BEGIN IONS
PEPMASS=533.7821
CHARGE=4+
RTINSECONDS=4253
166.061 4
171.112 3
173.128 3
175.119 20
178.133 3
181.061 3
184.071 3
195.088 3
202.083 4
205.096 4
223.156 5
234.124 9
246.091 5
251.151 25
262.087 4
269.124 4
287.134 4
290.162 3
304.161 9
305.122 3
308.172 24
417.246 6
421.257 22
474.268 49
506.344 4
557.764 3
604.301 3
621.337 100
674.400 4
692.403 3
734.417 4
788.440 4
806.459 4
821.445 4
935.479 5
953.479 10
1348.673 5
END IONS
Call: LHGLIGTNM[Oxidation]IMNSIFGLER 0.75 or LHGLIGTNMIM[Oxidation]NSIFGLER 0.25
The peaks do not settle the modification site.
Protein: Cyclic di-AMP receptor B (darB, O31698) | Protein positions: 57-75 | Precursor neutral mass: 2131.099 Da
Matched peaks for the leading candidate: 621.337: y5, 474.268: y4, 251.151: b2, 308.172: b3, 421.257: b4, 175.119: y1, 953.479: b9, 304.161: y2, 417.246: y3, 223.156: a2, 246.091: MN internal, 935.479: y8, 821.445: y7, 734.417: y6, 806.459: b8, 202.083: NS internal, 788.440: b8-H2O, 287.134: y2-NH3, 262.087: NM[Oxidation] internal, 205.096: FG internal, 674.400: b7-H2O, 604.301: y5-NH3, 195.088: HG internal, 692.403: b7, 171.112: GL internal, 290.162: b3-H2O, 184.071: NS-H2O internal

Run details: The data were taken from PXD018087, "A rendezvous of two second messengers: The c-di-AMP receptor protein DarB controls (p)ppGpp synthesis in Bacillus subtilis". The sample is from Bacillus subtilis subsp. subtilis str. 168. Proteins were digested with trypsin. Fragmentation was carried out by HCD.